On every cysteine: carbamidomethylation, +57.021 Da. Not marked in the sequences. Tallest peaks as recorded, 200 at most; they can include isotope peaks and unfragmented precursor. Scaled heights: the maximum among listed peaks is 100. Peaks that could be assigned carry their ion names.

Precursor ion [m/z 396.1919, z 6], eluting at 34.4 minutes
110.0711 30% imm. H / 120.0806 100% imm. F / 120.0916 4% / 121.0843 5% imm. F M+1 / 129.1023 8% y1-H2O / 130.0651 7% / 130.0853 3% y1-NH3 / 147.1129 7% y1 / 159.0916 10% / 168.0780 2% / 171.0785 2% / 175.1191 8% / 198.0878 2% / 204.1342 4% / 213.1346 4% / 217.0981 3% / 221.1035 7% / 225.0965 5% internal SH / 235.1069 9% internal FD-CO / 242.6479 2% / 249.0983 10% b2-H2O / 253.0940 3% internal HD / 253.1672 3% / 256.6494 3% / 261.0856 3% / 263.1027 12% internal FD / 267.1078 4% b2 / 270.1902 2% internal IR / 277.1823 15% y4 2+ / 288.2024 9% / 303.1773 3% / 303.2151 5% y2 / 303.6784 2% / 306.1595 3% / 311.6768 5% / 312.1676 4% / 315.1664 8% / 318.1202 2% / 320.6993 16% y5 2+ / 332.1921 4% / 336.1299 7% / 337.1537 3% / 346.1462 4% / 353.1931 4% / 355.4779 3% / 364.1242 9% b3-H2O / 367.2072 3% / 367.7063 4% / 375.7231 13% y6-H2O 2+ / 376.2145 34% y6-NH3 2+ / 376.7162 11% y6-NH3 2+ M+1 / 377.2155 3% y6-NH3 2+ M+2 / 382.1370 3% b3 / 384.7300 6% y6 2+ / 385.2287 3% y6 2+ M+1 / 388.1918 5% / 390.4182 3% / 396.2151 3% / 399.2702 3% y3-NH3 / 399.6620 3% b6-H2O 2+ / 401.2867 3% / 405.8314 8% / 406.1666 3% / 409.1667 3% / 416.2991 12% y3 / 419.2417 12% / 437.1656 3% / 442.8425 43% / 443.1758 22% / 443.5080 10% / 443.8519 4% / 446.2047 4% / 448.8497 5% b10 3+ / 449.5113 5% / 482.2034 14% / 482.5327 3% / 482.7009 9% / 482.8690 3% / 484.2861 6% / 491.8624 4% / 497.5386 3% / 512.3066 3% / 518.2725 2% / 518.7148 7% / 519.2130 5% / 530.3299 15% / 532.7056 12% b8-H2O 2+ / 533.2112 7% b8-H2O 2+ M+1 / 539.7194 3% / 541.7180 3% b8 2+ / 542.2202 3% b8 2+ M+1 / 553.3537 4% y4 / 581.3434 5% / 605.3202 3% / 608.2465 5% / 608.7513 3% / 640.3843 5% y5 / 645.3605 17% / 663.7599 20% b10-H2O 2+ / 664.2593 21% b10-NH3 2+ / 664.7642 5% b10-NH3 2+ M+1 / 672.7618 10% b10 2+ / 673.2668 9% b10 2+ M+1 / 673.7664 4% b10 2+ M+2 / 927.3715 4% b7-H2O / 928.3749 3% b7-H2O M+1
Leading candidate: EHDYRDEHFDFIQSHIRK
How sure: near certain
Chemical formula: C105H150N32O32
Calculated mass: 2371.1094 Da
Intensity explained: 54%
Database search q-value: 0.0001
Observed mass: 2371.108 Da

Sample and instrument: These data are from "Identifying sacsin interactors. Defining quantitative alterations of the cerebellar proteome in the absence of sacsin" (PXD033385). Species listed for the study: Homo sapiens and Mus musculus. The peptides result from digestion with trypsin. Ions fragmented via HCD.